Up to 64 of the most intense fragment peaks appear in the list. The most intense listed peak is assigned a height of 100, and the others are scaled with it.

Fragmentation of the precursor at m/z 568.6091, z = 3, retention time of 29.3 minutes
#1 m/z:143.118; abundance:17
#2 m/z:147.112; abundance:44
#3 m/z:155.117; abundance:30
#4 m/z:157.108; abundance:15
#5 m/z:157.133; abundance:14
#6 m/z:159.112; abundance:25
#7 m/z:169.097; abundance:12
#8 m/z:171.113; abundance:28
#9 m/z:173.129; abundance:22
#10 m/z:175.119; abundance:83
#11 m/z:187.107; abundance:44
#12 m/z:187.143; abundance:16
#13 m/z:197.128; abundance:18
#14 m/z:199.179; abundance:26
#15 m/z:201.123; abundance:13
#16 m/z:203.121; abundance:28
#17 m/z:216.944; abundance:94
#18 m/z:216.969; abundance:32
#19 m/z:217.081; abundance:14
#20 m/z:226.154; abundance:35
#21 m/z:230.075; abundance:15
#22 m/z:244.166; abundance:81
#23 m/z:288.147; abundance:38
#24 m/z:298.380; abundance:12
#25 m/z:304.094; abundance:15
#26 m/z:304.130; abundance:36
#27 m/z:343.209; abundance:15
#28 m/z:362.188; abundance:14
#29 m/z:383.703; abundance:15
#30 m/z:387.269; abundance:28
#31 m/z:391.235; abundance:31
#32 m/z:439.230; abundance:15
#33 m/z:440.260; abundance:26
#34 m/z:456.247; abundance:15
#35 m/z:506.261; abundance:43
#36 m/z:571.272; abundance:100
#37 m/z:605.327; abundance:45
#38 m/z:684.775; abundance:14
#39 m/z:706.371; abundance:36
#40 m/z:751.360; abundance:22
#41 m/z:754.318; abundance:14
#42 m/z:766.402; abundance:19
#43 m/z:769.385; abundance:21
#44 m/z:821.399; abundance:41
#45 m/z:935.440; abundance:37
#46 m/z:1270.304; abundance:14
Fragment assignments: 571.272: b5; 244.166: y2; 605.327: y5; 147.112: y1; 506.261: y4; 821.399: y7; 935.440: y8; 706.371: y6; 226.154: b2; 391.235: y3; 751.360: b7-H2O; 173.129: internal TV-CO; 769.385: b7; 230.075: internal ND; 456.247: b4; 217.081: internal DT; 201.123: internal TV
Best candidate: KPTEDPTNDTVDFPK
ID confidence: 0.99
Other contenders: none
Modifications: none | Precursor mass error: +0.3 ppm | Matched intensity: 45% | Backbone bonds with an ion: 11 of 14 | From protein: Catenin delta 1 (CTNND1, A0ABI0NUK1) | Location: 628-642 | Species: Bos taurus | Order taken from the database: K1-P2, T3-E4, P6-T7

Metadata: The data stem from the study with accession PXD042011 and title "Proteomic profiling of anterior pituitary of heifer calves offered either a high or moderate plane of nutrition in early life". In terms of species, the sample is from Bos taurus. Sample details: material: anterior pituitary; time: 21 weeks of age. Proteolytic enzyme: trypsin. Instrument: Q Exactive HF (fragmentation by HCD).